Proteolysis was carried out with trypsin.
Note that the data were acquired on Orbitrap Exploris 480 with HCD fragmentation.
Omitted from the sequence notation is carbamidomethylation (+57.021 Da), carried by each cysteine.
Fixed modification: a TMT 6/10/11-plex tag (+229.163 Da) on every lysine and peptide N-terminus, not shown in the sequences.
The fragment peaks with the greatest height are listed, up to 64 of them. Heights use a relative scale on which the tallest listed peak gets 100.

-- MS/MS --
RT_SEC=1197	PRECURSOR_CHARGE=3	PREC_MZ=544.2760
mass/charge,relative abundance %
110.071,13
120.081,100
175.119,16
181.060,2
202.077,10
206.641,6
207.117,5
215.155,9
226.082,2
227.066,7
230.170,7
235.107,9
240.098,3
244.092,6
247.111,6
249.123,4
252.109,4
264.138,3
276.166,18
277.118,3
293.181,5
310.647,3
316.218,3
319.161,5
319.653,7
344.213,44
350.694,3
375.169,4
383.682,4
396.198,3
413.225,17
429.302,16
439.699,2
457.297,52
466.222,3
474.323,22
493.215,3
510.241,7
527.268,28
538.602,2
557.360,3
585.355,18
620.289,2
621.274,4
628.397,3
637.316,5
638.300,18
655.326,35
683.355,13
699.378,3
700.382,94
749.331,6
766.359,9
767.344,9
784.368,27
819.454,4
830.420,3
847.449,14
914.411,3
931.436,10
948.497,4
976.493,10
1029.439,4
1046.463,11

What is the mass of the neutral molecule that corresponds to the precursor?
It is 1629.806 Da, since (m/z − 1.00728) × 3 gives that value.

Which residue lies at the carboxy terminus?
That is arginine (R).

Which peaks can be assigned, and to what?
175.119 → y1+ +R
276.166 → y2+ +T
413.225 → y3+ +H
207.117 → y3++
527.268 → y4+ +N
264.138 → y4++
655.326 → y5+ +Q
784.368 → y6+ +E
931.436 → y7+ +F
466.222 → y7++
1046.463 → y8+ +D
344.213 → b1+ +N
457.297 → b2+ +I
585.355 → b3+ +Q
700.382 → b4+ +D
847.449 → b5+ +F
976.493 → b6+ +E
396.198 → y3-NH3+
510.241 → y4-NH3+
637.316 → y5-H2O+
638.300 → y5-NH3+
319.161 → y5-H2O++
319.653 → y5-NH3++
766.359 → y6-H2O+
767.344 → y6-NH3+
383.682 → y6-H2O++
914.411 → y7-NH3+
1029.439 → y8-NH3+
683.355 → b4-NH3+
830.420 → b5-NH3+
316.218 → a1+
429.302 → a2+
557.360 → a3+
819.454 → a5+
948.497 → a6+
538.602 → prec-NH3+++
244.092 → int. QD
249.123 → int. FE-CO
252.109 → int. NH
277.118 → int. FE
110.071 → immonium H
120.081 → immonium F
230.170 → intact tag

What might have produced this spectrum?
* NIQDFEQNHTR: firm

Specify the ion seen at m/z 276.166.
What appears at m/z 276.166 is y2+, namely the last 2 residues (TR), charge 1+.

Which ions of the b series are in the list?
b1, b2, b3, b4, b5 and b6.

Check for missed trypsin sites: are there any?
The peptide contains none.